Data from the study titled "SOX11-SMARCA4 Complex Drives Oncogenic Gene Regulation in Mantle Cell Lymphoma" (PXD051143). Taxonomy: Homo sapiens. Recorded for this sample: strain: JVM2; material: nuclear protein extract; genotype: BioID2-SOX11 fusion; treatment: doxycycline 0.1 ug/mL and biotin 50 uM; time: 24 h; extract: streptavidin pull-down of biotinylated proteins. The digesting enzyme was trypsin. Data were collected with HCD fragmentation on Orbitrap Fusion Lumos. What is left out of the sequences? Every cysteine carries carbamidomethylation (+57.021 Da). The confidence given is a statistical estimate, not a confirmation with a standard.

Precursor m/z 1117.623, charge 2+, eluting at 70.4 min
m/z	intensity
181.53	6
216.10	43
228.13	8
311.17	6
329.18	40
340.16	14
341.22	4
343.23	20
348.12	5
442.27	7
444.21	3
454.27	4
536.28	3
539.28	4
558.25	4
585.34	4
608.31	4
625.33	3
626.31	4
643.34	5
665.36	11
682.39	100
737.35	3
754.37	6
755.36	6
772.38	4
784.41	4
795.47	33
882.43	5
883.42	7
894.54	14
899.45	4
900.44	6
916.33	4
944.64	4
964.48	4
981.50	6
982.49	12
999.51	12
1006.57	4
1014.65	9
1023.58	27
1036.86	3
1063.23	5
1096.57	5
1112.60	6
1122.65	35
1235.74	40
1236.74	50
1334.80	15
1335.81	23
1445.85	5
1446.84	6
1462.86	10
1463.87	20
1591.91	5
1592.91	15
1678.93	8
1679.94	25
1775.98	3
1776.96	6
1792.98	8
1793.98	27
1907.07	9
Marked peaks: y3 +PVK at 343.23, y5 +NQ at 585.34, y6 +P at 682.39, y7 +L at 795.47, y8 +V at 894.54, y9 +E at 1023.58, y10 +V at 1122.65, y11 +I at 1235.74, y12 +V at 1334.80, y13 +Q at 1462.86, y14 +E at 1591.91, y15 +S at 1678.93, y16 +N at 1792.98, b2 +TN at 216.10, b3 +I at 329.18, b4 +L at 442.27, b6 +NS at 643.34, b7 +E at 772.38, b8 +Q at 900.44, b9 +V at 999.51, b10 +I at 1112.60, y4-NH3 at 454.27, y6-NH3 at 665.36, y13-NH3 at 1445.85, b3-H2O at 311.17, b5-NH3 at 539.28, b6-H2O at 625.33, b6-NH3 at 626.31, b7-H2O at 754.37, b7-NH3 at 755.36, b8-H2O at 882.43, b8-NH3 at 883.42, b9-H2O at 981.50, b9-NH3 at 982.49, internal NI at 228.13, internal PNQ at 340.16, internal NIL at 341.22, internal LNSE at 444.21, internal PNQPV at 536.28, y11 iso1 at 1236.74, y12 iso1 at 1335.81, y13-NH3 iso1 at 1446.84
Putative peptide: TNILNSEQVIVEVLPNQPVK (almost certain)
Backbone bonds with an ion: 15 of 19 | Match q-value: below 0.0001 | Species: Homo sapiens